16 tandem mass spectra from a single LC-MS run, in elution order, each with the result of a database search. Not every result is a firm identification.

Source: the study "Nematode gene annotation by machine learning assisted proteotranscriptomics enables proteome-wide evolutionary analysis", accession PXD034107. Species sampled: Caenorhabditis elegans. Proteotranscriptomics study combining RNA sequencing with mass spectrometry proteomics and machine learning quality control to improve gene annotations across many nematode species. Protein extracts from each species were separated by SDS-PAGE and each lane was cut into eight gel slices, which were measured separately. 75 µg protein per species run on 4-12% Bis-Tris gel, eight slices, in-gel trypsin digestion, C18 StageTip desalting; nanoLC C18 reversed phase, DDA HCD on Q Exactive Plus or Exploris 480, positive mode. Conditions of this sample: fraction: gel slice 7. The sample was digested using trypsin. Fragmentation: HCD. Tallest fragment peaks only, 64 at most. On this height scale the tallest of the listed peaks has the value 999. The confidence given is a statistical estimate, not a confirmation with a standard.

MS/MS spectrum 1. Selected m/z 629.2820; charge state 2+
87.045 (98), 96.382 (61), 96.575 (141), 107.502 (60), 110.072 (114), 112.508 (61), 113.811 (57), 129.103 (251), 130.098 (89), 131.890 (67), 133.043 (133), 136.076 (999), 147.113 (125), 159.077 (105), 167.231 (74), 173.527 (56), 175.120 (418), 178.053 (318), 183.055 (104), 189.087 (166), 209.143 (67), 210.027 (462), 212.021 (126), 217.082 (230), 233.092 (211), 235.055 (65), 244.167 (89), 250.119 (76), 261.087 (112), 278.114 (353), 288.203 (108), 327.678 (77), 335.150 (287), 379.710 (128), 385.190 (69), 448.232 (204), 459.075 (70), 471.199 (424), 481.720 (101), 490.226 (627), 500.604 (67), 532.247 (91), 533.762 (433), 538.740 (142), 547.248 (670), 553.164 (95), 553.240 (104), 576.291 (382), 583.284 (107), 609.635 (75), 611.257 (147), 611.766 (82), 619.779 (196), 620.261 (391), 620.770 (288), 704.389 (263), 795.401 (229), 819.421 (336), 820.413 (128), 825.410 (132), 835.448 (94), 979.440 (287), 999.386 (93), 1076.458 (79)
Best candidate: YNC(+57.02)DKQIC(+57.02)R picked at isotope +1
Chance of being right: 99%
Modified residues: carbamidomethylation on C3 and carbamidomethylation on C8; Share of listed intensity explained: 50%; Organism: Caenorhabditis elegans; Neutral mass: 1256.549 Da (M+1 peak)
Fragment annotation:
- y1, 175.120
- y2, 335.150
- y3, 448.232
- y4, 576.291
- y5, 704.389
- y6, 819.421
- y7, 979.440
- y7²⁺, 490.226
- y8²⁺, 547.248
- b2, 278.114
- b4, 553.164
- y7-NH3²⁺, 481.720
- y8-NH3, 1076.458
- y8-NH3²⁺, 538.740
- b2-NH3, 261.087
- a2, 250.119
- precursor-H2O²⁺, 619.779
- precursor-NH3²⁺, 620.261
- immonium C(cam), 133.043
- immonium Y, 136.076

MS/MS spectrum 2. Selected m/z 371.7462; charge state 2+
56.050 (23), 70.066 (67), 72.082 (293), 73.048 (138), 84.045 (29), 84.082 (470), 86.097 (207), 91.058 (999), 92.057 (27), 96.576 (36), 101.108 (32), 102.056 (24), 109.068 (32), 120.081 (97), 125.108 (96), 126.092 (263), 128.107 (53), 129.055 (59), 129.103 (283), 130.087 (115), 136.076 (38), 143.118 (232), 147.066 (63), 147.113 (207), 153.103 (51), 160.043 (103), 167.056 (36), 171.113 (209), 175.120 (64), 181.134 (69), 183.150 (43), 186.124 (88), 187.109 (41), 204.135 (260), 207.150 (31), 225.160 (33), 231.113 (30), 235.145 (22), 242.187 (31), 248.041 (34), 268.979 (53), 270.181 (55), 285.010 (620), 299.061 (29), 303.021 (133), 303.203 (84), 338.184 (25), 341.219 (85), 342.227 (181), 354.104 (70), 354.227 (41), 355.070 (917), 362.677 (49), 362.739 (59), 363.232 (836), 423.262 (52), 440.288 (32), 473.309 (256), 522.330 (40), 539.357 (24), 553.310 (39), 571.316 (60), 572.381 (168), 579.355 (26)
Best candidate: (+42.01)-KVGIVGK
Chance of being right: 90%
Modified residues: acetylation on the N-terminus; Share of listed intensity explained: 46%; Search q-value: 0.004; Organism: Caenorhabditis elegans; Neutral mass: 741.478 Da
Fragment annotation:
- y1, 147.113
- y2, 204.135
- y3, 303.203
- y5, 473.309
- y6, 572.381
- b1, 171.113
- b2, 270.181
- b4, 440.288
- b5, 539.357
- y1-H2O, 129.103
- y1-NH3, 130.087
- y2-H2O, 186.124
- y2-NH3, 187.109
- b4-NH3, 423.262
- b5-NH3, 522.330
- b6-NH3, 579.355
- a1, 143.118
- a2, 242.187
- precursor-H2O²⁺, 362.739
- precursor-NH3²⁺, 363.232
- immonium V, 72.082
- immonium K-NH3, 84.082
- immonium L/I, 86.097
- immonium K, 101.108

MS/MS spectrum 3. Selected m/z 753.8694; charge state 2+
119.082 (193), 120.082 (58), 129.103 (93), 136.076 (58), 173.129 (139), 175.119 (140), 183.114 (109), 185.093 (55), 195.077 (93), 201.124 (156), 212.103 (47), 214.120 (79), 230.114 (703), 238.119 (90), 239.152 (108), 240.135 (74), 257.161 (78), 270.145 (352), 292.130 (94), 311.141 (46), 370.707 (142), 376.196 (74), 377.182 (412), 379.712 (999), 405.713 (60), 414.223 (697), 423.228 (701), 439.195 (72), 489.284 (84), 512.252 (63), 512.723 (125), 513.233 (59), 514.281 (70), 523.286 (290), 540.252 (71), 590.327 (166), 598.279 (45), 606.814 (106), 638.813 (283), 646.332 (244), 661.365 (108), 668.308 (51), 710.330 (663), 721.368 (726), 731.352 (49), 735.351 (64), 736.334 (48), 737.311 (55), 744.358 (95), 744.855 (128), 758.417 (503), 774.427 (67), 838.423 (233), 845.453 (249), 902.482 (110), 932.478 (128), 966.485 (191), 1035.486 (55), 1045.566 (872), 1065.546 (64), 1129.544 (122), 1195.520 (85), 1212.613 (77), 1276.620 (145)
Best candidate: TQFYQKPYM(+15.99)QR picked at isotope +1
Chance of being right: 99%
Modified residues: oxidation on M9; Share of listed intensity explained: 39%; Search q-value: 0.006; Organism: Caenorhabditis elegans; Neutral mass: 1505.724 Da (M+1 peak)
Fragment annotation:
- y1, 175.119
- y5, 710.330
- y6, 838.423
- y7, 966.485
- y8, 1129.544
- y9, 1276.620
- y9²⁺, 638.813
- b2, 230.114
- b3, 377.182
- b4, 540.252
- b5, 668.308
- y5-CH4SO, 646.332
- y6-CH4SO, 774.427
- y7-CH4SO, 902.482
- y8-CH4SO, 1065.546
- y9-CH4SO, 1212.613
- y9-CH4SO²⁺, 606.814
- b2-H2O, 212.103
- a4, 512.252
- precursor-CH4SO²⁺, 721.368
- precursor-H2O²⁺, 744.358
- precursor-NH3²⁺, 744.855
- immonium F, 120.082
- immonium Y, 136.076

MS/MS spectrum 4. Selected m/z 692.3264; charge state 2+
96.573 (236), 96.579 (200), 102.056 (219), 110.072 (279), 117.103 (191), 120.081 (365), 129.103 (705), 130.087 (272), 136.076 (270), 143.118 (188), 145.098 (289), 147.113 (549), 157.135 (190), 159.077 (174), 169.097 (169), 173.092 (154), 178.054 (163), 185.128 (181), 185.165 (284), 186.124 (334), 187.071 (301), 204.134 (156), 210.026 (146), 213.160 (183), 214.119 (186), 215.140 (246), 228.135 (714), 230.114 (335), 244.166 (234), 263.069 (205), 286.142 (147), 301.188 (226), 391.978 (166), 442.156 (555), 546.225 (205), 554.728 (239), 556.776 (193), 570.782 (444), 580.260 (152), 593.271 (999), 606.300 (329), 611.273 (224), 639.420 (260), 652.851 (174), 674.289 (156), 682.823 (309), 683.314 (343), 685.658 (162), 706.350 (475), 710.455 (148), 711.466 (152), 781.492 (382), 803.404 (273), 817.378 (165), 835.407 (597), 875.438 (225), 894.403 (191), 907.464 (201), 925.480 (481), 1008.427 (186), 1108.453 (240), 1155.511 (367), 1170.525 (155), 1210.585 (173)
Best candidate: VQFNSDVPSSM(+15.99)R picked at isotope +1
Chance of being right: 65%
Close rivals: something unlisted (confidence 35%)
Neutral mass: 1382.638 Da (M+1 peak)
Fragment annotation:
- y5, 593.271
- y8, 894.403
- y10, 1155.511
- b2, 228.135
- precursor-H2O²⁺, 682.823
- precursor-NH3²⁺, 683.314
- immonium F, 120.081

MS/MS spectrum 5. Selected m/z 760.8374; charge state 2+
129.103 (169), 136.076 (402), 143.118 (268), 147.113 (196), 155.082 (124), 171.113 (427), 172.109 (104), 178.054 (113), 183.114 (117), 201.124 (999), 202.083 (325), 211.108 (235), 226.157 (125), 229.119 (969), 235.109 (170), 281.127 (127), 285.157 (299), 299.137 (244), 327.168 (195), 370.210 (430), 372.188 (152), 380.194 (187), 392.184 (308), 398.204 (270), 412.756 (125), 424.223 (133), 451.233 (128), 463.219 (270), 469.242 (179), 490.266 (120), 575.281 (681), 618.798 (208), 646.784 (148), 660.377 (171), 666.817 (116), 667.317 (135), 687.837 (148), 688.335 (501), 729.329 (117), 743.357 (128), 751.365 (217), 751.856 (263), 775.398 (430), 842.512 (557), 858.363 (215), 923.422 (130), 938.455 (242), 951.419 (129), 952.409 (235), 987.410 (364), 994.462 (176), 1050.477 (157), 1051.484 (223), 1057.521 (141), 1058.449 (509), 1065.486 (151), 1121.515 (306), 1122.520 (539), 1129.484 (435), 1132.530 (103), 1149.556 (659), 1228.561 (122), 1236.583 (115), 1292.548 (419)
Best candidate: (+42.01)-SVYAAEEM(+15.99)SAGGYK
Chance of being right: 80%
Close rivals: something unlisted (confidence 20%)
Neutral mass: 1519.660 Da
Fragment annotation:
- y1, 147.113
- y4, 424.223
- y7, 729.329
- y8, 858.363
- y9, 987.410
- y10, 1058.449
- y11, 1129.484
- y12, 1292.548
- y12²⁺, 646.784
- b2, 229.119
- b3, 392.184
- b4, 463.219
- y1-H2O, 129.103
- y11-CH4SO, 1065.486
- b2-H2O, 211.108
- a2, 201.124
- immonium Y, 136.076

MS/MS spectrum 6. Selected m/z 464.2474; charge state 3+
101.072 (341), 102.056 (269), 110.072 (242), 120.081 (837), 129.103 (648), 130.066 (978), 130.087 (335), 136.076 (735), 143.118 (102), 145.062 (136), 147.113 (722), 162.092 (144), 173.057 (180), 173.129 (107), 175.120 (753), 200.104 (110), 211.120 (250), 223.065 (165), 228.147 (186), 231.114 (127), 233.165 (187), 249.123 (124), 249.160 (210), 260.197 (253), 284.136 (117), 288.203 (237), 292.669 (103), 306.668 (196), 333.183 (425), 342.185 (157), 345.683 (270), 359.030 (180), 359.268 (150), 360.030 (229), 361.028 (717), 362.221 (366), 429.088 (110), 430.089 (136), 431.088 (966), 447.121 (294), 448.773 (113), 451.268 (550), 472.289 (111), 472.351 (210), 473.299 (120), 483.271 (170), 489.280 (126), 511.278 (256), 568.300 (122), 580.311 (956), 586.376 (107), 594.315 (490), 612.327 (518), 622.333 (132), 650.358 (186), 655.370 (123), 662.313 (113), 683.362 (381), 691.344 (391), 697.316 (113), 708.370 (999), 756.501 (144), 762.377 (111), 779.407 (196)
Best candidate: ARPWTAQEYLR
Chance of being right: 99%
Modified residues: none; Share of listed intensity explained: 46%; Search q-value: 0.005; Organism: Caenorhabditis elegans; Neutral mass: 1389.720 Da
Fragment annotation:
- y1, 175.120
- y2, 288.203
- y3, 451.268
- y4, 580.311
- y5, 708.370
- y6, 779.407
- b2, 228.147
- b4, 511.278
- b5, 612.327
- b5²⁺, 306.668
- b6, 683.362
- b6²⁺, 342.185
- y5-NH3, 691.344
- y5-H2O²⁺, 345.683
- y6-NH3, 762.377
- b2-NH3, 211.120
- b5-H2O, 594.315
- b6-H2O²⁺, 333.183
- a6, 655.370
- internal-AQ, 200.104
- immonium Q, 101.072
- immonium E, 102.056
- immonium Y, 136.076

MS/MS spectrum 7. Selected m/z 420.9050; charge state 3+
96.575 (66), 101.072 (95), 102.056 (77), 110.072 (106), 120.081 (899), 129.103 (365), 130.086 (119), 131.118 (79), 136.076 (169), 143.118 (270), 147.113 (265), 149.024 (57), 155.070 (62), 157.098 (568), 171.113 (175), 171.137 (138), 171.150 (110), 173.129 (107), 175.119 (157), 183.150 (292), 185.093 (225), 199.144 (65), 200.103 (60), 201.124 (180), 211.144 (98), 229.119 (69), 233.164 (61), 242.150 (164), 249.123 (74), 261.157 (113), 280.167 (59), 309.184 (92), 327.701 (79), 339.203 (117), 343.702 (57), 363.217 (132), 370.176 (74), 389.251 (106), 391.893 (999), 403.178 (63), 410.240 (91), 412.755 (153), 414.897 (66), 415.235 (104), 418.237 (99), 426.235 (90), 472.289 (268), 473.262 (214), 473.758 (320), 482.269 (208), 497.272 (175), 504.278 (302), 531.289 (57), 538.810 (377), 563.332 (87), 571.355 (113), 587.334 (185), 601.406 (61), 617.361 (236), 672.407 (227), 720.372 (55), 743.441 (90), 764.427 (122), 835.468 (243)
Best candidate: SPIQAFLN(+0.98)KNK
Chance of being right: 99%
Modified residues: deamidation on N8; Share of listed intensity explained: 67%; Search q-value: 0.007; Organism: Caenorhabditis elegans; Neutral mass: 1259.693 Da
Fragment annotation:
- y1, 147.113
- y2, 261.157
- y3, 389.251
- y4, 504.278
- y5, 617.361
- y5²⁺, 309.184
- y6, 764.427
- y7, 835.468
- y7²⁺, 418.237
- y8²⁺, 482.269
- y9²⁺, 538.810
- y10²⁺, 587.334
- y10³⁺, 391.893
- b2, 185.093
- b4, 426.235
- b5, 497.272
- y1-H2O, 129.103
- y1-NH3, 130.086
- y8-NH3²⁺, 473.758
- b3-H2O, 280.167
- a2, 157.098
- precursor-H2O³⁺, 414.897
- internal-PI-CO, 183.150
- internal-QA, 200.103
- internal-LN(+0.98)-CO, 201.124
- internal-PI, 211.144
- internal-LN(+0.98), 229.119
- internal-IQ, 242.150
- internal-PIQ, 339.203
- internal-PIQA, 410.240
- immonium Q, 101.072
- immonium F, 120.081

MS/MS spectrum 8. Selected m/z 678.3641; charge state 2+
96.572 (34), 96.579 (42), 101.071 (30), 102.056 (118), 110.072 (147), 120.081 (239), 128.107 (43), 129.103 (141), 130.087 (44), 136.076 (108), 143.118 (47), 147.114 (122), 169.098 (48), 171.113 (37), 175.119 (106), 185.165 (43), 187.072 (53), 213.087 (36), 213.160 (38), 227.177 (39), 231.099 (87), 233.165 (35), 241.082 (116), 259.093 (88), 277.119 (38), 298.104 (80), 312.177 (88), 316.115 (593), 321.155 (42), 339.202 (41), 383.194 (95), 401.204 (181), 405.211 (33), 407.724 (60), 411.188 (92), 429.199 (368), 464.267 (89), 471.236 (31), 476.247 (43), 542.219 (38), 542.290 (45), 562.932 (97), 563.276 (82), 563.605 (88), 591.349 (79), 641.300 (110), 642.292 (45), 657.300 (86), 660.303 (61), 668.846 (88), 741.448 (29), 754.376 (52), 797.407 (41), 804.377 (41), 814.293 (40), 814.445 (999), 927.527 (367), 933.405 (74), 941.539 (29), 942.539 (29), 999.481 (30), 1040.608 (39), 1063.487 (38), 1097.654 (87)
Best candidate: (+42.01)-SEGIIPIQAGSNK
Chance of being right: 85%
Close rivals: something unlisted (confidence 15%)
Modified residues: acetylation on the N-terminus; Share of listed intensity explained: 61%; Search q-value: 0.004; Organism: Caenorhabditis elegans; Neutral mass: 1354.714 Da
Fragment annotation:
- y1, 147.114
- y4, 405.211
- y5, 476.247
- y8, 814.445
- y8²⁺, 407.724
- y9, 927.527
- y9²⁺, 464.267
- y10, 1040.608
- b2, 259.093
- b3, 316.115
- b4, 429.199
- y1-H2O, 129.103
- y1-NH3, 130.087
- b2-H2O, 241.082
- b3-H2O, 298.104
- b4-H2O, 411.188
- a1, 102.056
- a2, 231.099
- a4, 401.204
- internal-GI-CO, 143.118
- internal-GI, 171.113
- internal-EG, 187.072
- internal-II, 227.177
- internal-PIQ, 339.202
- immonium Q, 101.071

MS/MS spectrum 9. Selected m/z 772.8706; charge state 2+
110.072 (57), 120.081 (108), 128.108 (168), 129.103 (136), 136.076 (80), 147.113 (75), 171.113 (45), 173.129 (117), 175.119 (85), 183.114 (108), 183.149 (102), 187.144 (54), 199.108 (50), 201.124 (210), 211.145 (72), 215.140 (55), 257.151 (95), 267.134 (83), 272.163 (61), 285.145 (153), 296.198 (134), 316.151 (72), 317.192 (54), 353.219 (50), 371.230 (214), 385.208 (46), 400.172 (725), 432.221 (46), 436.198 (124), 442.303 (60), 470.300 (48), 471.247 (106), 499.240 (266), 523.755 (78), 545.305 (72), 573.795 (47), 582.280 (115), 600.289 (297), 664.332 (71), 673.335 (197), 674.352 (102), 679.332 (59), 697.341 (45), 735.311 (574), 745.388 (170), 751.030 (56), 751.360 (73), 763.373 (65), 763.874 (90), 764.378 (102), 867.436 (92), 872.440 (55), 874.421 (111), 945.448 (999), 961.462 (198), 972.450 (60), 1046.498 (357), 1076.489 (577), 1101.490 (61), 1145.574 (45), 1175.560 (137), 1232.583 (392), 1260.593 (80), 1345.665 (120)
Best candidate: (+42.01)-IEDVTPIPSDC(+57.02)TR
Chance of being right: 85%
Close rivals: something unlisted (confidence 15%)
Modified residues: acetylation on the N-terminus and carbamidomethylation on C11; Share of listed intensity explained: 56%; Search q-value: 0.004; Organism: Caenorhabditis elegans; Neutral mass: 1543.727 Da
Fragment annotation:
- y1, 175.119
- y3, 436.198
- y6, 735.311
- y8, 945.448
- y9, 1046.498
- y9²⁺, 523.755
- y10, 1145.574
- y11, 1260.593
- b2, 285.145
- b3, 400.172
- b4, 499.240
- b5, 600.289
- b6, 697.341
- b2-H2O, 267.134
- b5-H2O, 582.280
- b6-H2O, 679.332
- a1, 128.108
- a2, 257.151
- a4, 471.247
- internal-TP-CO, 171.113
- internal-VT-CO, 173.129
- internal-VT-H2O, 183.114
- internal-PI-CO, 183.149
- internal-TP, 199.108
- internal-VT, 201.124
- internal-PI, 211.145
- internal-DVT, 316.151

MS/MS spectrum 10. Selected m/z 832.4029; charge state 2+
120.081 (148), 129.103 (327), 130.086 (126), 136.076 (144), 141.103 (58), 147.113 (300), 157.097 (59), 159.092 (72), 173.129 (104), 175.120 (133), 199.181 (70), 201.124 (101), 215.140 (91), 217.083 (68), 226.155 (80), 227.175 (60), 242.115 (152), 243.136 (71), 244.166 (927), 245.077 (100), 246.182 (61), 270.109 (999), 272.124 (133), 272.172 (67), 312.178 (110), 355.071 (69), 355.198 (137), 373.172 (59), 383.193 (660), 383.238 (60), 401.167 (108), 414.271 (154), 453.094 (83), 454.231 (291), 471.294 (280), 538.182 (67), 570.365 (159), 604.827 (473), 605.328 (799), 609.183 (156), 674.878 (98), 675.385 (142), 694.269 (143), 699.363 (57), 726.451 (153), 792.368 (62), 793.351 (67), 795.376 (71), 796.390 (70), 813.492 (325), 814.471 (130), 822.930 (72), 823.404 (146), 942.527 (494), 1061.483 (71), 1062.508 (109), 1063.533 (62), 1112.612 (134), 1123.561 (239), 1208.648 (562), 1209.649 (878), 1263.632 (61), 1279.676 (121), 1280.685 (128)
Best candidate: GVDEC(+47.98)GIESGVVGGIPK
Chance of being right: 90%
Modified residues: trioxidation on C5; Share of listed intensity explained: 32%; Organism: Caenorhabditis elegans; Neutral mass: 1662.791 Da
Fragment annotation:
- y1, 147.113
- y2, 244.166
- y4, 414.271
- y5, 471.294
- y6, 570.365
- y8, 726.451
- y9, 813.492
- y10, 942.527
- y13, 1263.632
- b2, 157.097
- b3, 272.124
- b4, 401.167
- b6, 609.183
- y1-NH3, 130.086
- y2-H2O, 226.155
- y16-NH3²⁺, 795.376
- a2, 129.103
- a4, 373.172
- internal-DEC(+47.98)G, 453.094

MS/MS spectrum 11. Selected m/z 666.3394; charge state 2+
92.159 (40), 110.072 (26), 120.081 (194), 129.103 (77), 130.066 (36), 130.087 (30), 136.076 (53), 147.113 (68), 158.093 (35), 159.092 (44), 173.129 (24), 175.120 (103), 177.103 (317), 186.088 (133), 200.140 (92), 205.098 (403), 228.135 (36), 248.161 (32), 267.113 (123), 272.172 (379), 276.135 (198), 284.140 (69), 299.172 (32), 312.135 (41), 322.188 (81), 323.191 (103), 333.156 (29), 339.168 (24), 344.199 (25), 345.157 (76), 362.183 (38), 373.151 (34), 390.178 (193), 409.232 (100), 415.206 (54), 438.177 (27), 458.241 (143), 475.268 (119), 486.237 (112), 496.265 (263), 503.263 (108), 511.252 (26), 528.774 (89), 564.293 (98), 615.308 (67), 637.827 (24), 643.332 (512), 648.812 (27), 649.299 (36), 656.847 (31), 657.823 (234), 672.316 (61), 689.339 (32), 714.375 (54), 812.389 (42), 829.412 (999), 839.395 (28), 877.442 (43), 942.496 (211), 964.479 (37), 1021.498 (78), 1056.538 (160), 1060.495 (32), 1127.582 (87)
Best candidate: FQNLWFSHPR
Chance of being right: 99%
Modified residues: none; Share of listed intensity explained: 63%; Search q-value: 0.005; Organism: Caenorhabditis elegans; Neutral mass: 1330.664 Da
Fragment annotation:
- y1, 175.120
- y2, 272.172
- y3, 409.232
- y4, 496.265
- y5, 643.332
- y6, 829.412
- y6²⁺, 415.206
- y7, 942.496
- y8, 1056.538
- y8²⁺, 528.774
- b2, 276.135
- b3, 390.178
- b4, 503.263
- b5, 689.339
- b8, 1060.495
- y1-NH3, 158.093
- y6-NH3, 812.389
- b3-NH3, 373.151
- b4-NH3, 486.237
- b5-NH3, 672.316
- a3, 362.183
- a4, 475.268
- precursor-NH3²⁺, 657.823
- internal-NL-CO, 200.140
- internal-NL, 228.135
- immonium H, 110.072
- immonium F, 120.081
- immonium W, 159.092

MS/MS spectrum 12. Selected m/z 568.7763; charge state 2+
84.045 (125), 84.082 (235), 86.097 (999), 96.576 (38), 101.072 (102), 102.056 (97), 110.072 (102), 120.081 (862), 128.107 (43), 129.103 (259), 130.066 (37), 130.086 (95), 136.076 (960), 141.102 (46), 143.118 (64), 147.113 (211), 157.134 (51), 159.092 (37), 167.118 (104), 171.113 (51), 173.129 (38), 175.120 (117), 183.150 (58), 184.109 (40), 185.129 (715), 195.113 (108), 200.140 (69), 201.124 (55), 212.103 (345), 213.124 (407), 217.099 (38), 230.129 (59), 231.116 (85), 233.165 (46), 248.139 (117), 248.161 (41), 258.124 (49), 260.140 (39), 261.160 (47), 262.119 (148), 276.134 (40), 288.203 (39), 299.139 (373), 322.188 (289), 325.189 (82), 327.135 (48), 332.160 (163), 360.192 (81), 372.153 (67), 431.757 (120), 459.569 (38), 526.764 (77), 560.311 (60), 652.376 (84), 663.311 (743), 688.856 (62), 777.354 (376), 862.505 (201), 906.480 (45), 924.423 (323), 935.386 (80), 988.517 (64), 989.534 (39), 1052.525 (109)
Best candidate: (+42.01)-GLFNPEDFR
Chance of being right: 65%
Close rivals: something unlisted (confidence 35%)
Neutral mass: 1135.538 Da
Fragment annotation:
- y1, 175.120
- y2, 322.188
- y5, 663.311
- y5²⁺, 332.160
- y6, 777.354
- y7, 924.423
- b2, 213.124
- b3, 360.192
- b2-H2O, 195.113
- a2, 185.129
- internal-NP-CO, 184.109
- internal-NP, 212.103
- internal-LF-CO, 233.165
- internal-LF, 261.160
- internal-FN, 262.119
- immonium E-H2O, 84.045
- immonium L/I, 86.097
- immonium E, 102.056
- immonium F, 120.081

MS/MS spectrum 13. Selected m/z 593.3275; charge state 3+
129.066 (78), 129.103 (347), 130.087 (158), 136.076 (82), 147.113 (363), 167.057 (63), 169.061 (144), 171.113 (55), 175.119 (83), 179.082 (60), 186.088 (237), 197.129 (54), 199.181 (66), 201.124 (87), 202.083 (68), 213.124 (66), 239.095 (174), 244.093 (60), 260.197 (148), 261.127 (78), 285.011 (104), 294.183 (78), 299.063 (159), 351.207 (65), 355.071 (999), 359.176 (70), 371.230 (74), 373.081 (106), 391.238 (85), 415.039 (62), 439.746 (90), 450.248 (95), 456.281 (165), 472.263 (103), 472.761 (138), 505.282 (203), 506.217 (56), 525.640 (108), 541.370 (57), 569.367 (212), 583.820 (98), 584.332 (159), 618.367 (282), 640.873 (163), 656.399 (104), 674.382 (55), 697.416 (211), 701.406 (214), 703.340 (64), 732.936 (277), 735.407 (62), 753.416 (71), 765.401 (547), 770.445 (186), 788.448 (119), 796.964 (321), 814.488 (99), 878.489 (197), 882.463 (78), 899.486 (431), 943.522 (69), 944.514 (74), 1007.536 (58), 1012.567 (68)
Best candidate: KLDVLSNELM(+15.99)INMLK picked at isotope +1
Chance of being right: 99%
Modified residues: oxidation on M10; Share of listed intensity explained: 47%; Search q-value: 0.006; Organism: Caenorhabditis elegans; Neutral mass: 1776.961 Da (M+1 peak)
Fragment annotation:
- y1, 147.113
- y2, 260.197
- y3, 391.238
- y4, 505.282
- y5, 618.367
- y6, 765.401
- y7, 878.489
- y7²⁺, 439.746
- y8, 1007.536
- b4, 456.281
- b5, 569.367
- b6, 656.399
- b7, 770.445
- b8, 899.486
- b8²⁺, 450.248
- b9, 1012.567
- y1-H2O, 129.103
- y1-NH3, 130.087
- y6-CH4SO, 701.406
- y7-CH4SO, 814.488
- b7-NH3, 753.416
- b8-NH3, 882.463
- a5, 541.370
- internal-INM, 359.176
- internal-INML, 472.263

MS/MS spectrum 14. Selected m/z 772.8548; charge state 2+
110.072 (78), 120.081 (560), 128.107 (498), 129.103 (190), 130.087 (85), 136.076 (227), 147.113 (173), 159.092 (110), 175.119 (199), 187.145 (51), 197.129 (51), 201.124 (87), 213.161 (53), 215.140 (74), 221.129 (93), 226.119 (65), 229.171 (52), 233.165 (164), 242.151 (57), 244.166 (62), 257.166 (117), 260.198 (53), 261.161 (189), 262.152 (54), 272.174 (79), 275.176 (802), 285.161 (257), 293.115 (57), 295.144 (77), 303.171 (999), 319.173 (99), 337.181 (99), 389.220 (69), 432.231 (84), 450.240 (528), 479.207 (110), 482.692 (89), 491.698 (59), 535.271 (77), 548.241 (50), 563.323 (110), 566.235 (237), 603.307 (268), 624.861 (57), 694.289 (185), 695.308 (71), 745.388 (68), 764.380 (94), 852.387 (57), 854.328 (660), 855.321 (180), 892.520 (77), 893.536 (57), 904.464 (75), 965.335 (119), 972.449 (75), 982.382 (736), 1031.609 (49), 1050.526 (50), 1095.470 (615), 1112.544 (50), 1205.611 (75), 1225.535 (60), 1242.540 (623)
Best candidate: (+42.01)-LFFLQC(+57.02)TNC(+57.02)GSR
Chance of being right: 70%
Close rivals: something unlisted (confidence 30%)
Neutral mass: 1543.695 Da
Fragment annotation:
- y1, 175.119
- y2, 262.152
- y3, 319.173
- y4, 479.207
- y6, 694.289
- y7, 854.328
- y8, 982.382
- y8²⁺, 491.698
- y9, 1095.470
- y9²⁺, 548.241
- y10, 1242.540
- y11²⁺, 695.308
- b2, 303.171
- b3, 450.240
- b4, 563.323
- y8-H2O²⁺, 482.692
- b2-H2O, 285.161
- b3-H2O, 432.231
- a1, 128.107
- a2, 275.176
- internal-FL-CO, 233.165
- internal-LQ, 242.151
- internal-FL, 261.161
- internal-FF, 295.144
- internal-FLQ, 389.220
- immonium F, 120.081

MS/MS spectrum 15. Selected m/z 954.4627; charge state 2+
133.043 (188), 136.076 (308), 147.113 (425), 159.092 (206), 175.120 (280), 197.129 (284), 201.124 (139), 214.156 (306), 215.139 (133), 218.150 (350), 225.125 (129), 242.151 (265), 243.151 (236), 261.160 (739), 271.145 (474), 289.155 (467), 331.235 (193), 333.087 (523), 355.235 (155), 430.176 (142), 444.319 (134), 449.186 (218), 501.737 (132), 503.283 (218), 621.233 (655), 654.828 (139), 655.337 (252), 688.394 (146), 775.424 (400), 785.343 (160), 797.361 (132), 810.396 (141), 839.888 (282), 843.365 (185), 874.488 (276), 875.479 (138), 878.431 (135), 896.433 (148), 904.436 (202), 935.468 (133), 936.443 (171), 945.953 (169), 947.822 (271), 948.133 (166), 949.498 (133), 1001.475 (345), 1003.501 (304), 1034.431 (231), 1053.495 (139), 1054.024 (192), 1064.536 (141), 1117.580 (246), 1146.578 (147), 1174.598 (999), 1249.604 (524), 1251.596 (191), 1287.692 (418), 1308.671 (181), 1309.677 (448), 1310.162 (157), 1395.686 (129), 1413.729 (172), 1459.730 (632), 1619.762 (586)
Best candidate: (+42.01)-VFC(+57.02)GDLGNEVSDELLAK
Chance of being right: 75%
Close rivals: something unlisted (confidence 25%)
Neutral mass: 1906.911 Da
Fragment annotation:
- y1, 147.113
- y2, 218.150
- y3, 331.235
- y4, 444.319
- y6, 688.394
- y7, 775.424
- y8, 874.488
- y10, 1117.580
- y11, 1174.598
- y12, 1287.692
- y14, 1459.730
- y15, 1619.762
- b2, 289.155
- b3, 449.186
- b5, 621.233
- b9, 1034.431
- y2-NH3, 201.124
- b2-H2O, 271.145
- a2, 261.160
- precursor-NH3²⁺, 945.953
- internal-C(+57.02)GD, 333.087
- immonium C(cam), 133.043

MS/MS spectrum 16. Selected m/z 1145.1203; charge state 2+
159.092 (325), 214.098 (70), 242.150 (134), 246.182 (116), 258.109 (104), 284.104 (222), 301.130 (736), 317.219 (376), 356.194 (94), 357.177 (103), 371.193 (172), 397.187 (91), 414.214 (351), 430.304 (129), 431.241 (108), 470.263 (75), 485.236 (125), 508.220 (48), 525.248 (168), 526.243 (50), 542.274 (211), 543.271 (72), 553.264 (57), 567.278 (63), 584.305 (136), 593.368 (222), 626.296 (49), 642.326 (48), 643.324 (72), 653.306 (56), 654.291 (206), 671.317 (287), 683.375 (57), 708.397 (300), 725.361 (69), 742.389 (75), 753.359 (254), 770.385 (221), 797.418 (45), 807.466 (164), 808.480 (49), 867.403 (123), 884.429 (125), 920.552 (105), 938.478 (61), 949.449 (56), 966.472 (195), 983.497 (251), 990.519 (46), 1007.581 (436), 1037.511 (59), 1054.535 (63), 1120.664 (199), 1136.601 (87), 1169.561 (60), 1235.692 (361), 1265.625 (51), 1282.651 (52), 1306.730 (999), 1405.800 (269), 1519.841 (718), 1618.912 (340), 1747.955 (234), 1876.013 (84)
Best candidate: GQNLEQVNWAVSGLAKAIYAR picked at isotope +1
Chance of being right: 50%
Close rivals: VPKEQGYAAFWRGNLANVLR (confidence 15%); something unlisted (confidence 35%)
More than one sequence is compatible with the scan.
Neutral mass: 2288.226 Da (M+1 peak)
Fragment annotation (best match):
- y13, 1405.800
- y14, 1519.841
- y15, 1618.912
- y17, 1876.013
- immonium W, 159.092